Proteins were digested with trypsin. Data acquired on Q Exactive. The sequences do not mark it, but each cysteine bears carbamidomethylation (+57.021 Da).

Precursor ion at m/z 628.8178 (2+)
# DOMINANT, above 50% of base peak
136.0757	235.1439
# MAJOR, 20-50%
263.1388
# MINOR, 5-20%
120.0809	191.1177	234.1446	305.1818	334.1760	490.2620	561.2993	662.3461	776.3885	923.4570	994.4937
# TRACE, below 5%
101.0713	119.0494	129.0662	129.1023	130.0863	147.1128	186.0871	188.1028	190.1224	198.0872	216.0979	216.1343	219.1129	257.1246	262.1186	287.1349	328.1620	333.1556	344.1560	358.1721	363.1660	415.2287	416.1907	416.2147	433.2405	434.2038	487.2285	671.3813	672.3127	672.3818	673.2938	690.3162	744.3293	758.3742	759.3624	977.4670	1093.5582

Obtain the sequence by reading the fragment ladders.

The uncharged mass of the precursor at m/z 628.8178 (2+) is 1255.621 Da.

From the C-terminus, the y series, with water plus one proton (19.018) as its origin:
y1 147.1128: +128.0950 = K
y2 234.1446: +87.0318 = S
y3 305.1818: +71.0372 = A
y4 433.2405: +128.0587 = Q
y5 490.2620: +57.0215 = G
y6 561.2993: +71.0373 = A
y7 662.3461: +101.0468 = T
y8 776.3885: +114.0424 = N
y9 923.4570: +147.0685 = F
y10 994.4937: +71.0367 = A
y11 1093.5582: +99.0645 = V
The gap from the last y ion to the whole peptide (MH+) is 163.07, which corresponds to Y

The b ions, taken from the N-terminus, build up from a proton (1.007):
b2 263.1388: +262.1315 = maybe V + Y; order not shown
b3 334.1760: +71.0372 = A

With a calculated mass of 1255.620 Da, YVAFNTAGQASK is the matched peptide.

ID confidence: high
Fragment annotation: y1 = 147.1128 | y2 = 234.1446 | y3 = 305.1818 | y4 = 433.2405 | y5 = 490.2620 | y6 = 561.2993 | y7 = 662.3461 | y8 = 776.3885 | y9 = 923.4570 | y10 = 994.4937 | y11 = 1093.5582 | b2 = 263.1388 | b3 = 334.1760 | y1-H2O = 129.1023 | y1-NH3 = 130.0863 | y2-H2O = 216.1343 | y4-H2O = 415.2287 | y4-NH3 = 416.2147 | y8-H2O = 758.3742 | y8-NH3 = 759.3624 | y10-NH3 = 977.4670 | a2 = 235.1439 | int(AG) = 129.0662 | int(GQ) = 186.0871 | int(NT-CO) = 188.1028 | int(AF-CO) = 191.1177 | int(NT-H2O) = 198.0872 | int(NT) = 216.0979 | int(AF) = 219.1129 | int(AGQ) = 257.1246 | int(FN) = 262.1186 | int(NTA) = 287.1349 | int(AGQA) = 328.1620 | int(AFN) = 333.1556 | int(NTAG) = 344.1560 | int(TAGQ) = 358.1721 | int(FNT) = 363.1660 | int(AFNT) = 434.2038 | immonium Q = 101.0713 | immonium F = 120.0809 | immonium Y = 136.0757